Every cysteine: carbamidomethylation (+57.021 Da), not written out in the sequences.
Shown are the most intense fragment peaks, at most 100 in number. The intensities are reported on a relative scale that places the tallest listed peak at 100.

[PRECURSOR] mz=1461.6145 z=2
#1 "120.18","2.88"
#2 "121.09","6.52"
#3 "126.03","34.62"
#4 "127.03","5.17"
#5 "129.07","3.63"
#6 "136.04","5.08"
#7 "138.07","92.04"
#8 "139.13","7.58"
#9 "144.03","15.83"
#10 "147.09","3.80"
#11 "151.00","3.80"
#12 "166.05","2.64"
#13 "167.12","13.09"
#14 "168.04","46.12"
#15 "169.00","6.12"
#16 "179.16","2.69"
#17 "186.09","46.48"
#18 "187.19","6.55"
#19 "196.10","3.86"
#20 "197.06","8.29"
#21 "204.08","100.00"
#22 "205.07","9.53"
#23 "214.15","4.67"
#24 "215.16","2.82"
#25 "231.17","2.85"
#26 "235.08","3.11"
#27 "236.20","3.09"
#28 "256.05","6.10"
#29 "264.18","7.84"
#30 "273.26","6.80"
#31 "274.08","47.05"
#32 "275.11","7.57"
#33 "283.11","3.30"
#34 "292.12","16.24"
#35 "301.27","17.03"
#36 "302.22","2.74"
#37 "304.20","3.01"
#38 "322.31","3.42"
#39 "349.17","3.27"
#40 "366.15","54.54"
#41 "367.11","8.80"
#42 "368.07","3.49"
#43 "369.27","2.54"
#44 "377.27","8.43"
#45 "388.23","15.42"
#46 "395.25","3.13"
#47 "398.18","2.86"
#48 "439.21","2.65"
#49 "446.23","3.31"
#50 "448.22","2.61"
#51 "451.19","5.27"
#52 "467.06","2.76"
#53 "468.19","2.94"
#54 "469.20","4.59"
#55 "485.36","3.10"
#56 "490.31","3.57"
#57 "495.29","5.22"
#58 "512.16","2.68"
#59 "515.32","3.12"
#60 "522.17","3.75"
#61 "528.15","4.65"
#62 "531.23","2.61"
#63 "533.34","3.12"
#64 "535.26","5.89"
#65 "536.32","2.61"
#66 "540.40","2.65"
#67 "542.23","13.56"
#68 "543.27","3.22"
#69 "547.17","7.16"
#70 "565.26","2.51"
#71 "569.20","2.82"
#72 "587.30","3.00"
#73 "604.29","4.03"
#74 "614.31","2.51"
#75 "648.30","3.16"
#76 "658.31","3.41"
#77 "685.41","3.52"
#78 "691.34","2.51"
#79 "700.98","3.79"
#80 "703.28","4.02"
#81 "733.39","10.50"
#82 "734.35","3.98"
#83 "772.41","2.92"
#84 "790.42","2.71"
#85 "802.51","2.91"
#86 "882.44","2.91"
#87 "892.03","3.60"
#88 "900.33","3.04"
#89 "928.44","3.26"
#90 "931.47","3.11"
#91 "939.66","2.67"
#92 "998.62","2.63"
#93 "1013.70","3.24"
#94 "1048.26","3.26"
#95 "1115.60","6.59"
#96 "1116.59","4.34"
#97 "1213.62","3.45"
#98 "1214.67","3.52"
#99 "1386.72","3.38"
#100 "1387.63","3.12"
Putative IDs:
  AYSYFASSS(+79.97)PPLSPSSPSES(+79.97)PTFSPGK (0.65)
  AYSYFASS(+79.97)SPPLSPSSPSES(+79.97)PTFSPGK (0.20)
  AYSYFASSSPPLS(+79.97)PSSPSES(+79.97)PTFSPGK (0.05)
Too few site-determining ions to place the modification firmly.
From protein: Protein bassoon (BSN, Q9UPA5); Protein positions: 1469-1495; Species: Homo sapiens; Neutral mass: 2921.214 Da
Ions assigned (best match): {"imm F": 120.18, "y1-H2O+": 129.07, "imm Y": 136.04, "y1+": 147.09, "y2-H2O+": 186.09, "y2+": 204.08, "b2+": 235.08, "y3+": 301.27, "b3-H2O+": 304.20, "b3+": 322.31, "y4+": 388.23, "b4+": 485.36, "y5+": 535.26, "y5+ isotope": 536.32, "a5+": 604.29, "b5-H2O+": 614.31, "b6+": 703.28, "y7+": 733.39, "y7+ isotope": 734.35, "b7-H2O+": 772.41, "b7+": 790.42, "y8-H3PO4+": 802.51, "y8+": 900.33, "y9-H3PO4+": 931.47, "y11-H3PO4+": 1115.60, "y11+": 1213.62, "y14-H3PO4+": 1386.72}

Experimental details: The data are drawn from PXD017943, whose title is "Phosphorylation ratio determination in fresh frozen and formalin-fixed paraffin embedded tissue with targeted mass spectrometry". Sample: Homo sapiens. The sample: material: fresh frozen brain tissue; clinical group: normal brain. Recorded on Orbitrap Fusion Lumos. Low-resolution MS/MS; allow 0.5 m/z on fragment masses.